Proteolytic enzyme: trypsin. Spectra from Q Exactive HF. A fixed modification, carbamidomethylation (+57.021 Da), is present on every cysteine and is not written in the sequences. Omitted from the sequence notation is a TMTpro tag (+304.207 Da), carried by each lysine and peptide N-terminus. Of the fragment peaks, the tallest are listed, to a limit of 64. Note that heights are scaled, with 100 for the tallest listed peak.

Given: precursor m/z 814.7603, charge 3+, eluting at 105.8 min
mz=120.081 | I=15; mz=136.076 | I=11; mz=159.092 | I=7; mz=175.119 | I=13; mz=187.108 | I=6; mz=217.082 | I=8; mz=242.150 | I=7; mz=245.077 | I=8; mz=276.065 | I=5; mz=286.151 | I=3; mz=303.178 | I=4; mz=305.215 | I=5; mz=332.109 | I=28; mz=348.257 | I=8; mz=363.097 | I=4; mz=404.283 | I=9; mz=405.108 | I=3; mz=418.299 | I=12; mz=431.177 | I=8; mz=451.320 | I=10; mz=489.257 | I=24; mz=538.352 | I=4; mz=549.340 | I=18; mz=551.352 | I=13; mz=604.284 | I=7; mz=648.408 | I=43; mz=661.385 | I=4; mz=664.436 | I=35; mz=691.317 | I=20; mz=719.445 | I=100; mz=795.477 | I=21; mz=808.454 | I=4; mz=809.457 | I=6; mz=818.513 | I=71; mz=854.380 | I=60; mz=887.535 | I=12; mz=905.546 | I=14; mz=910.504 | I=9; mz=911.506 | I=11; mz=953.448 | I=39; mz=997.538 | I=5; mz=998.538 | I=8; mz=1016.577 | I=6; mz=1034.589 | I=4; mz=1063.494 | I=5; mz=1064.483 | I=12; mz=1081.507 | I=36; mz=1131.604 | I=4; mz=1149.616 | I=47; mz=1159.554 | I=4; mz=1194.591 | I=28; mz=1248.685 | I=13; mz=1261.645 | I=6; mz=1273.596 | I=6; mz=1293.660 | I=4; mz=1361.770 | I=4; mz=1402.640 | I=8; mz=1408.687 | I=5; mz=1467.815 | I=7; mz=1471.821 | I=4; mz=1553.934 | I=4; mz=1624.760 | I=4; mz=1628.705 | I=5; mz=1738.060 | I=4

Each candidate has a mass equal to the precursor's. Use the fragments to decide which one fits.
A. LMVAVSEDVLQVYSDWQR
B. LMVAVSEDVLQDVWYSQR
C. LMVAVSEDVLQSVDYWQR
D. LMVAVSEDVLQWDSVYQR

Answer: A (LMVAVSEDVLQVYSDWQR).

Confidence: 0.99
Peak assignments: b_4 719.445 | b_5 818.513 | y_6 854.380 | b_8 1149.616 | b_3 648.408 | y_7 953.448 | y_8 1081.507 | y_9 1194.591 | int. SED 332.109 | y_3 489.257 | y_5 691.317 | b_2 549.340 | b_6 905.546 | b_9 1248.685 | y_1 175.119 | b_6-H2O 887.535 | y_8-NH3 1064.483 | b_1 418.299 | imm. Y 136.076 | int. VSED 431.177 | int. SE 217.082 | int. ED 245.077 | int. LQ 242.150 | imm. W 159.092 | y_4 604.284 | int. VS 187.108 | b_7-H2O 1016.577 | y_8-H2O 1063.494 | tag ion 305.215 | y_11 1408.687 | y_10 1293.660 | b_11-H2O 1471.821 | b_8-H2O 1131.604 | y_2 303.178 | b_7 1034.589 | y_13 1624.760 | b_10 1361.770 | y_2-NH3 286.151